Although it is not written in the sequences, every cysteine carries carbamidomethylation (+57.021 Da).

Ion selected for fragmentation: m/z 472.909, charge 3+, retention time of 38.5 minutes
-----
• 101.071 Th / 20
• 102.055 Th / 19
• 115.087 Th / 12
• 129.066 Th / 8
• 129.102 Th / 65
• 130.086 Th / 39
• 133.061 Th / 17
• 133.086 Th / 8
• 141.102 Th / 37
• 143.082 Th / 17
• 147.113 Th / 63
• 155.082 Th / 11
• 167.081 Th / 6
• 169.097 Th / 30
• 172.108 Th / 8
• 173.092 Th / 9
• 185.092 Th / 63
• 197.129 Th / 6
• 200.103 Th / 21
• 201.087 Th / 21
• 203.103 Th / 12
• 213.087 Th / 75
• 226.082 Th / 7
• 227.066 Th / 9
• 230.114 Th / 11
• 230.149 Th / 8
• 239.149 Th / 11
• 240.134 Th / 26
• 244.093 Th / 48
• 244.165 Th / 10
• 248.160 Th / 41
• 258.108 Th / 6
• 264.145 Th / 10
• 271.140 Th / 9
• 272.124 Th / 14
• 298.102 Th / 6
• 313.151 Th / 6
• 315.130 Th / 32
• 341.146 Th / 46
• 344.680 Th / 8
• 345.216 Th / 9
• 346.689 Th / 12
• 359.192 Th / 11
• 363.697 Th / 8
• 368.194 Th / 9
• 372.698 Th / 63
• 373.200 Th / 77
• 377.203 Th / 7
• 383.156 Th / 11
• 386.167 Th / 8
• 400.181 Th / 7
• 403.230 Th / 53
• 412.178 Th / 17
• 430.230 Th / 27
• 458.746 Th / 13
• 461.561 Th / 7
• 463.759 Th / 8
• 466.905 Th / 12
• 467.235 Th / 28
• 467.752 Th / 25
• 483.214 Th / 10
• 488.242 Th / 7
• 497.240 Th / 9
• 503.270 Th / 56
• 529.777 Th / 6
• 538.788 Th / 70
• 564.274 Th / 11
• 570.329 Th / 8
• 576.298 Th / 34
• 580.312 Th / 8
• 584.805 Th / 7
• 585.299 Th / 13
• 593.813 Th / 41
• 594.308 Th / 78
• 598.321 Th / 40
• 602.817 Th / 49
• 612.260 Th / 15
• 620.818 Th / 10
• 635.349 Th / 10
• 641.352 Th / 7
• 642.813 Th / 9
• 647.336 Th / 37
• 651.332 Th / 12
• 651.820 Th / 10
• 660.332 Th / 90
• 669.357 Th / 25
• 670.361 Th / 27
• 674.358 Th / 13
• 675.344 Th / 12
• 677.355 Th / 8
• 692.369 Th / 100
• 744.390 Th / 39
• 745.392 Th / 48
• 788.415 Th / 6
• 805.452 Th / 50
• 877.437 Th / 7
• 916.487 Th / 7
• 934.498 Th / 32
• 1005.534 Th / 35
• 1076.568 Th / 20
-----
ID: PDQAAEIGSRGSTK
Match confidence: 99%
Elemental formula: C57H97N19O23; Monoisotopic mass: 1415.7005 Da; Intensity explained: 64%; Protein match: Mitochondrial import inner membrane translocase subunit TIM50 (TIMM50, Q3ZCQ8); Order not shown by the fragments: S9-S12
Fragment annotation: 101.071 imm Q, 102.055 imm E, 115.087 int. AA-CO, 129.102 y(1)-H2O, 130.086 y(1)-NH3, 143.082 int. AA, 147.113 y(1), 172.108 int. QA-CO, 173.092 int. AE-CO, 185.092 a(2), 200.103 int. QA, 201.087 int. AE, 213.087 b(2), 230.149 y(2)-H2O, 244.093 int. DQ, 248.160 y(2), 271.140 int. QAA, 272.124 int. AAE, 313.151 a(3), 315.130 int. DQA, 341.146 b(3), 346.689 y(7) 2+, 386.167 int. DQAA, 400.181 int. QAAE, 403.230 y(8) 2+, 412.178 b(4), 458.746 y(9)-H2O 2+, 466.905 precursor-H2O 3+, 467.235 precursor-NH3 3+, 467.752 y(9) 2+, 503.270 y(10) 2+, 538.788 y(11) 2+, 593.813 y(12)-H2O 2+, 594.308 y(12)-NH3 2+, 602.817 y(12) 2+, 612.260 b(6), 635.349 y(6), 651.332 y(13)-H2O 2+, 651.820 y(13)-NH3 2+, 660.332 y(13) 2+, 674.358 y(7)-H2O, 675.344 y(7)-NH3, 692.369 y(7), 805.452 y(8), 916.487 y(9)-H2O, 934.498 y(9), 1005.534 y(10), 1076.568 y(11)

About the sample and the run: The specimen is from Homo sapiens. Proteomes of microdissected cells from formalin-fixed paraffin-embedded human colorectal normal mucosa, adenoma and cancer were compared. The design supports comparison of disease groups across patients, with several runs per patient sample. FFPE tissue microdissection, protein extraction, digestion, LC-MS/MS on Q Exactive; total protein approach quantification. Recorded for this sample: material: colorectal tissue, microdissected cells (FFPE); clinical group: adenoma. The peptide ions were fragmented by HCD.